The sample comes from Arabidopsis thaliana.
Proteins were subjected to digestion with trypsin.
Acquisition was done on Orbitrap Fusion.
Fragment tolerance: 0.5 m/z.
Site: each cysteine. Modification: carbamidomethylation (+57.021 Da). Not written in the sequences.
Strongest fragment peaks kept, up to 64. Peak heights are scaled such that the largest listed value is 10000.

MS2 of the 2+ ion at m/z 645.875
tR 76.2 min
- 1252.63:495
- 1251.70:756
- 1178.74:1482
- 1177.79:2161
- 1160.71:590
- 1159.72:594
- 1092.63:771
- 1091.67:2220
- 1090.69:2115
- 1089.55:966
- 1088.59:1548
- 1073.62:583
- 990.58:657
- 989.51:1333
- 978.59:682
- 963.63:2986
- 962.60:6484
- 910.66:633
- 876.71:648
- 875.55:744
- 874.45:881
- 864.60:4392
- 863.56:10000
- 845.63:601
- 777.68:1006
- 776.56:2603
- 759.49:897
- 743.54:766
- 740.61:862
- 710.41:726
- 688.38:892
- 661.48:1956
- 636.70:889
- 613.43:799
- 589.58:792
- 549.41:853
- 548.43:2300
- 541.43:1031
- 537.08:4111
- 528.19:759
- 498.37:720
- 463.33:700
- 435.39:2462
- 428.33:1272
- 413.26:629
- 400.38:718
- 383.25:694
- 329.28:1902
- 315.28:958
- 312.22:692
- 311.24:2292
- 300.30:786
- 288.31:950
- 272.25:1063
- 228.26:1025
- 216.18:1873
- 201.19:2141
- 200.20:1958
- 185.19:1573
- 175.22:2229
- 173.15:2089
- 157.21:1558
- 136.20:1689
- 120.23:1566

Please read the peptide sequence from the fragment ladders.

With m/z 645.875 and charge 2+, the precursor has a neutral mass of 1289.735 Da.

y ions, from the C-terminus, starting at water plus a proton (19.018):
y1 175.22: +156.20 = R
y2 288.31: +113.09 = L/I
y3 435.39: +147.08 = F
y4 548.43: +113.04 = L/I
y5 661.48: +113.05 = L/I
y6 776.56: +115.08 = D
y7 863.56: +87.00 = S
y8 962.60: +99.04 = V
y9 1090.69: +128.09 = K/Q
y10 1177.79: +87.10 = S
The last y ion falls 112.95 short of MH+, which corresponds to L/I

Start at 1.007 (a proton) and follow the b series from the N-terminus:
b2 201.19: +200.18 = tentatively A + E, or L/I + S, or T + V, order unknown
b3 329.28: +128.09 = K/Q
b4 428.33: +99.05 = V
b(n) 743.54: +315.21 = tentatively E + W, order unknown

Match = ISQVSDILFIR, mass (calc.) = 1289.734 Da. The mass differences alone cannot distinguish L from I or K from Q.

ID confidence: 99%
Peak annotations: 175.22 y1; 288.31 y2; 435.39 y3; 548.43 y4; 661.48 y5; 776.56 y6; 863.56 y7; 962.60 y8; 1090.69 y9; 1177.79 y10; 589.58 y10^2; 201.19 b2; 329.28 b3; 428.33 b4; 743.54 b7; 157.21 y1-H2O; 759.49 y6-NH3; 845.63 y7-H2O; 1073.62 y9-NH3; 537.08 y9-H2O^2; 1159.72 y10-H2O; 311.24 b3-H2O; 498.37 b5-NH3; 613.43 b6-NH3; 173.15 a2; 400.38 a4; 120.23 imm(F); 549.41 y4 M+1; 777.68 y6 M+1; 864.60 y7 M+1; 963.63 y8 M+1; 1178.74 y10 M+1